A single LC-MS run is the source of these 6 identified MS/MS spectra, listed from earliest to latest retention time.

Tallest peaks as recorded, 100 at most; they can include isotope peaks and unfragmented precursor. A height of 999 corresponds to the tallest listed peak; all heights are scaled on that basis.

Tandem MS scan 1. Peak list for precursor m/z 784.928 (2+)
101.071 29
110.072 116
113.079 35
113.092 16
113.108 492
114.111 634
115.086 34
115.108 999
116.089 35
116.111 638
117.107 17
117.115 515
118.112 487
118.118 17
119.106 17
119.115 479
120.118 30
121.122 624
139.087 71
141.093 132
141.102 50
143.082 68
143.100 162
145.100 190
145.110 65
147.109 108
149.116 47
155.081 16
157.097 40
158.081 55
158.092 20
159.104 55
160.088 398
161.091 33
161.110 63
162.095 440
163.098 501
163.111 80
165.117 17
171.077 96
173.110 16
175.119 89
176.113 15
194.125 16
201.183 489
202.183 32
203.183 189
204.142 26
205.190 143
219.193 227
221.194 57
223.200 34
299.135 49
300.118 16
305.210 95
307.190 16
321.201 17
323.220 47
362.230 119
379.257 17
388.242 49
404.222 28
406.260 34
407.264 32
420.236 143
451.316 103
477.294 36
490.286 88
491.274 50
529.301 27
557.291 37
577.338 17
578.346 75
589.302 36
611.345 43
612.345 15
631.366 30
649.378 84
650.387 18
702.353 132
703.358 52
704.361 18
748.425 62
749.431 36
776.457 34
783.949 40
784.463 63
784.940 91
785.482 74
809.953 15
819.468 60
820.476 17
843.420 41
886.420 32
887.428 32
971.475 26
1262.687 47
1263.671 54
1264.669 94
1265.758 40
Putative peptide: [+304.2054]-DHTNAQFK[+304.2054]
Confidence: 0.90
Alternatives: none
Theoretical neutral mass: 1567.8568 Da
Cleavages seen: 5 of 7
Order taken from the database: T3-A5
Identified fragments: 115.108 reporter ion, 116.111 reporter ion, 114.111 reporter ion, 121.122 reporter ion, 117.115 reporter ion, 113.108 reporter ion, 118.112 reporter ion, 119.115 reporter ion, 420.236 b1, 110.072 imm. H, 451.316 y1, 305.210 intact tag, 843.420 b5, 557.291 b2, 120.118 reporter ion, 101.071 imm. Q, 529.301 a2, 971.475 b6, 118.118 reporter ion, 119.106 reporter ion, 117.107 reporter ion

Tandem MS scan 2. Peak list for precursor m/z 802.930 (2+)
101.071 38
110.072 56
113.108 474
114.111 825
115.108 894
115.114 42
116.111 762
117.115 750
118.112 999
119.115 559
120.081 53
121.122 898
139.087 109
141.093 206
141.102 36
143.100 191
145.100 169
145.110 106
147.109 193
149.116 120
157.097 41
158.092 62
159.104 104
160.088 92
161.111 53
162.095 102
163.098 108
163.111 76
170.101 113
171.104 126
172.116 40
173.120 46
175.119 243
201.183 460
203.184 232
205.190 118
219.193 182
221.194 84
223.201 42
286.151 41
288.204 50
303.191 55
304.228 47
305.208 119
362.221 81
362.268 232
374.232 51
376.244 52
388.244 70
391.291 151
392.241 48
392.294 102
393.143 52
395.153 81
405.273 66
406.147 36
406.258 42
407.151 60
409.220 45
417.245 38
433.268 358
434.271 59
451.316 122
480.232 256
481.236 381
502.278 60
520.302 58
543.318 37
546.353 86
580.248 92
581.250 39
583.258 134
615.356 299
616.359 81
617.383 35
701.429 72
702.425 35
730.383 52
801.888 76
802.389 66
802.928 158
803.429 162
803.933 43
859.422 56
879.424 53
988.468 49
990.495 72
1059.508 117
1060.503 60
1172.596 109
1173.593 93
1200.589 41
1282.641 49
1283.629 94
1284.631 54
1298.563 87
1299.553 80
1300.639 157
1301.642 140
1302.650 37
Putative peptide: [+304.2054]-QLAEEDLAQQR
Confidence: 0.99
Alternatives: none
Theoretical neutral mass: 1603.8473 Da
Cleavages seen: 8 of 10
Order taken from the database: A8-Q10
Identified fragments: 118.112 reporter ion, 121.122 reporter ion, 115.108 reporter ion, 114.111 reporter ion, 116.111 reporter ion, 117.115 reporter ion, 119.115 reporter ion, 113.108 reporter ion, 433.268 b1, 615.356 y5, 175.119 y1, 803.429 parent^2 isotope, 802.928 parent^2, 1059.508 y9, 1172.596 y10, 1173.593 y10 isotope, 546.353 b2, 616.359 y5 isotope, 990.495 b6, 405.273 a1, 158.092 y1-NH3, 1060.503 y9 isotope, 502.278 y4, 434.271 b1 isotope, 859.422 y7, 730.383 y6, 988.468 y8, 803.933 parent^2 2nd isotope, 115.114 reporter ion, 286.151 y2-NH3, 101.071 imm. Q, 617.383 b3

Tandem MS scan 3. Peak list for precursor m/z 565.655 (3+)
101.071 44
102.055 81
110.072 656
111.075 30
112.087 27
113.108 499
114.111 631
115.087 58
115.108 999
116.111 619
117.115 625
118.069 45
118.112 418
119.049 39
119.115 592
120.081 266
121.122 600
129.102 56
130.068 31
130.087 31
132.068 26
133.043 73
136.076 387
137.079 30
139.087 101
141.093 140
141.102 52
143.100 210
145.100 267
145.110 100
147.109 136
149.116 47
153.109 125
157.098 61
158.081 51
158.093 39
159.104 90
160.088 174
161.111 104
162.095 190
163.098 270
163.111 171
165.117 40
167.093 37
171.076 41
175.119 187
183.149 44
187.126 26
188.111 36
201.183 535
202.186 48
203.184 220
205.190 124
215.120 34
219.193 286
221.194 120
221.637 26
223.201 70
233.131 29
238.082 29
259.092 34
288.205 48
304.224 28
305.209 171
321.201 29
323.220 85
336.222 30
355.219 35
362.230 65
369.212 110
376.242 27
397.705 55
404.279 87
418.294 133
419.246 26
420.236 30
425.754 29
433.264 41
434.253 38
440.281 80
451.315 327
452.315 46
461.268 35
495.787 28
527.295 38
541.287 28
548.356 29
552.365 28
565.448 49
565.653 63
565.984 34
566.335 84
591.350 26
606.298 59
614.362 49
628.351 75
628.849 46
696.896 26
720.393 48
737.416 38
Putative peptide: [+304.2054]-RFEIAC[+57.0215]YK[+304.2054]
Confidence: 0.90
Alternatives: none
Theoretical neutral mass: 1693.9435 Da
Cleavages seen: 5 of 7
Order taken from the database: R1-E3
Identified fragments: 115.108 reporter ion, 114.111 reporter ion, 117.115 reporter ion, 116.111 reporter ion, 121.122 reporter ion, 119.115 reporter ion, 113.108 reporter ion, 118.112 reporter ion, 136.076 imm. Y, 451.315 y1, 305.209 intact tag, 369.212 b3^2, 102.055 imm. E, 133.043 imm. C(cam), 565.653 parent^3, 720.393 b3-NH3, 452.315 y1 isotope, 737.416 b3, 461.268 b5^2, 565.984 parent^3 isotope, 137.079 imm. Y isotope, 425.754 b4^2, 541.287 b6^2, 112.087 imm. R-NH3, 591.350 b2-NH3

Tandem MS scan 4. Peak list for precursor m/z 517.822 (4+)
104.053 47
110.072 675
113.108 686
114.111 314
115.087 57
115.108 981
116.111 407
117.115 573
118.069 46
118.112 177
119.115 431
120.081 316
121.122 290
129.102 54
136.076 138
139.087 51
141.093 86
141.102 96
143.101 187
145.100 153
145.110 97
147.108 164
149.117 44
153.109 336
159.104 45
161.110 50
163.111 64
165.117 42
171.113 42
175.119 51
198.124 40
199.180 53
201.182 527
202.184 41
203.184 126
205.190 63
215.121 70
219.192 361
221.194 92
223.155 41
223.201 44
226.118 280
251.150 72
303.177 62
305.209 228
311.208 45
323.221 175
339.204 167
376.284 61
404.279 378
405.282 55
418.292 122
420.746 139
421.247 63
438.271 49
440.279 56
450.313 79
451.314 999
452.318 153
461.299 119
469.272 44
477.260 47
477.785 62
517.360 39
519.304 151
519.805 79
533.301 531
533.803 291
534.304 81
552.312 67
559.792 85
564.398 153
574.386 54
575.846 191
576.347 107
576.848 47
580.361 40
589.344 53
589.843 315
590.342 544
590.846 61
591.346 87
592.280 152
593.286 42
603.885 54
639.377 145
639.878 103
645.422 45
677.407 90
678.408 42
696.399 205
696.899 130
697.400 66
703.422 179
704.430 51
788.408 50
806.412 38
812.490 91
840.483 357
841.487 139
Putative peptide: [+304.2054]-IGDLHPQIVNLLK[+304.2054]
Confidence: 0.99
Alternatives: none
Theoretical neutral mass: 2067.2666 Da
Cleavages seen: 11 of 12
Order taken from the database: G2-D3
Identified fragments: 451.314 y1, 115.108 reporter ion, 113.108 reporter ion, 110.072 imm. H, 117.115 reporter ion, 590.342 b3, 533.301 b7^2, 119.115 reporter ion, 116.111 reporter ion, 840.483 b5, 589.843 b8^2, 114.111 reporter ion, 533.803 b7^2 isotope, 121.122 reporter ion, 305.209 intact tag, 696.399 b10^2, 703.422 b4, 118.112 reporter ion, 452.318 y1 isotope, 564.398 y2, 639.377 b9^2, 841.487 b5 isotope, 420.746 b5^2, 696.899 b10^2 isotope, 418.292 b1, 639.878 b9^2 isotope, 812.490 a5, 591.346 b3 isotope, 534.304 b7^2 2nd isotope, 552.312 internal PQIVN, 697.400 b10^2 2nd isotope, 421.247 b5^2 isotope, 704.430 b4 isotope, 438.271 internal PQIV, 469.272 b6^2

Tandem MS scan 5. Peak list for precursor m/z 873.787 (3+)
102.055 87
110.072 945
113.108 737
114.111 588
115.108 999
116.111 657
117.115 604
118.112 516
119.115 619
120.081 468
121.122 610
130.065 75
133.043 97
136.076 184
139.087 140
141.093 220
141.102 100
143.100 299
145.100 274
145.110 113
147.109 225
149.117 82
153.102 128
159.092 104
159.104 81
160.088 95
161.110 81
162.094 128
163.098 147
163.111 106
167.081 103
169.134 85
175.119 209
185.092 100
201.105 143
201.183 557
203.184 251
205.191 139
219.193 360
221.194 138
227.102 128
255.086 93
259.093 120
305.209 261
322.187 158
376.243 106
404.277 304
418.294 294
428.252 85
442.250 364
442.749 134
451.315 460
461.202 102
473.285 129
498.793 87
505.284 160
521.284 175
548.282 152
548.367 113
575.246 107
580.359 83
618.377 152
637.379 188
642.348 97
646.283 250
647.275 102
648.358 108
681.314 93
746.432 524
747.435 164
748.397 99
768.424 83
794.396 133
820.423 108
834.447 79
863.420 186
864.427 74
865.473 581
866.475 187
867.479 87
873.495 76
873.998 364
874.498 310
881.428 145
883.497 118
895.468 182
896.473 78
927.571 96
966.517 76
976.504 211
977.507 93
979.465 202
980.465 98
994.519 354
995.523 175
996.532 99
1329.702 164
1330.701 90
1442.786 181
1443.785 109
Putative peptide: [+304.2054]-AELQHIATDDNLVFTVPEFR
Confidence: 0.99
Alternatives: none
Theoretical neutral mass: 2618.3647 Da
Cleavages seen: 13 of 19
Order taken from the database: A7-D9, D10-L12, T15-V16, P17-E18
Identified fragments: 115.108 reporter ion, 110.072 imm. H, 113.108 reporter ion, 116.111 reporter ion, 119.115 reporter ion, 121.122 reporter ion, 117.115 reporter ion, 114.111 reporter ion, 865.473 b5-H2O, 746.432 b4, 118.112 reporter ion, 442.250 b5^2, 994.519 y8, 175.119 y1, 866.475 b5-H2O isotope, 895.468 y7, 995.523 y8 isotope, 747.435 b4 isotope, 505.284 b2, 322.187 y2, 548.282 y4, 618.377 b3, 442.749 b5^2 isotope, 883.497 b5, 376.243 b1, 996.532 y8 2nd isotope, 748.397 y6, 642.348 b9^2, 867.479 b5-H2O 2nd isotope, 102.055 imm. E, 498.793 b6^2, 896.473 y7 isotope

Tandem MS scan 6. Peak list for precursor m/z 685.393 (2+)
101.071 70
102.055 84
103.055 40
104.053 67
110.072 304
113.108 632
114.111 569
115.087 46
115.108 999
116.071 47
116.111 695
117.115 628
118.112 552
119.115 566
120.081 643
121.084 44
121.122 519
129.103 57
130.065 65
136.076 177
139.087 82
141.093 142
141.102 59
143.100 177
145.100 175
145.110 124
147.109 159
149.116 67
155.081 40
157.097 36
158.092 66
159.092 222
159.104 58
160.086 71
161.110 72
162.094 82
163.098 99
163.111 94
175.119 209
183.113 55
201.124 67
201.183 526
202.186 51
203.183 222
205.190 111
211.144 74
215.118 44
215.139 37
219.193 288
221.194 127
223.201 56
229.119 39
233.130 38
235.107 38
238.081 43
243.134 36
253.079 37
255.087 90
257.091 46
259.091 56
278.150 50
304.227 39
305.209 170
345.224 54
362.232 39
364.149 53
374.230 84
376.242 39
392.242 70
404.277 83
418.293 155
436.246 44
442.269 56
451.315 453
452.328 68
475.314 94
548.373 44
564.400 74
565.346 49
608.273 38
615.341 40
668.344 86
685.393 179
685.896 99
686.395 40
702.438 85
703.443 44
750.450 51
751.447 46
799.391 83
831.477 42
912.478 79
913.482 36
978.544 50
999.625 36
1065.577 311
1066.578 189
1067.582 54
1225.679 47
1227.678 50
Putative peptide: [+304.2054]-SFEMLILGR
Confidence: 0.90
Alternatives: none
Theoretical neutral mass: 1368.7742 Da
Cleavages seen: 7 of 8
Order taken from the database: L7-G8
Identified fragments: 115.108 reporter ion, 116.111 reporter ion, 113.108 reporter ion, 117.115 reporter ion, 114.111 reporter ion, 119.115 reporter ion, 118.112 reporter ion, 121.122 reporter ion, 175.119 y1, 685.393 parent^2, 685.896 parent^2 isotope, 668.344 b3, 702.438 y6, 102.055 imm. E, 799.391 b4, 912.478 b5, 392.242 b1, 104.053 imm. M, 158.092 y1-NH3, 345.224 y3, 978.544 y8, 215.118 y2-NH3, 703.443 y6 isotope, 831.477 y7, 686.395 parent^2 2nd isotope, 913.482 b5 isotope

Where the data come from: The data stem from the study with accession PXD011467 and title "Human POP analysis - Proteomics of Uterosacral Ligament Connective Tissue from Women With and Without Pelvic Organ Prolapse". The sample is from Homo sapiens. Sample conditions: material: uterosacral ligament connective tissue. For digestion, trypsin was used. Instrument of acquisition: Q Exactive.